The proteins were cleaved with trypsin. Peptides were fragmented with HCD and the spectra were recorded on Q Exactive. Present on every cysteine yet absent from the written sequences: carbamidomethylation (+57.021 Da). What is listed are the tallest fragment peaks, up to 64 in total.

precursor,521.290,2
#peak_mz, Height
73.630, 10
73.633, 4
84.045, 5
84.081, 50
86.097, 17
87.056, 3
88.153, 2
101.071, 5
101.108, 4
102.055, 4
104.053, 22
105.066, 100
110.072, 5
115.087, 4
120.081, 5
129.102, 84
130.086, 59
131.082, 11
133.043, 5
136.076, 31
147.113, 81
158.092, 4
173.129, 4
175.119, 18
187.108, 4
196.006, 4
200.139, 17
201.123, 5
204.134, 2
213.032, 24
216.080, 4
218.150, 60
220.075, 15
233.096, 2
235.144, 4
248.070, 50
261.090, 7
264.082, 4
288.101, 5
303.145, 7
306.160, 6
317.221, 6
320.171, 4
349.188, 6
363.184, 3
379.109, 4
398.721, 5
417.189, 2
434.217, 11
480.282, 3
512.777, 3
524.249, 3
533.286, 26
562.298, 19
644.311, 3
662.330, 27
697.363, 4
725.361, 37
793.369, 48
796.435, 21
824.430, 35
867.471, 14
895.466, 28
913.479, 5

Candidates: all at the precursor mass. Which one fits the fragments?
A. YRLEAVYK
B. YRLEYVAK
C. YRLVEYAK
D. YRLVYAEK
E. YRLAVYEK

Best fit: B

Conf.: very strong
Peak identities: 84.045 [E-H2O immonium], 84.081 [K-NH3 immonium], 86.097 [L/I immonium], 101.108 [K immonium], 102.055 [E immonium], 129.102 [y1-H2O+], 130.086 [y1-NH3+], 136.076 [Y immonium], 147.113 [y1+], 200.139 [y2-H2O+], 201.123 [y2-NH3+], 218.150 [y2+], 303.145 [b2-NH3+], 317.221 [y3+], 320.171 [b2+], 363.184 [b5++], 480.282 [y4+], 512.777 [precursor-NH3++], 562.298 [b4+], 697.363 [a5+], 725.361 [b5+], 796.435 [a6+], 824.430 [b6+], 867.471 [a7+], 895.466 [b7+]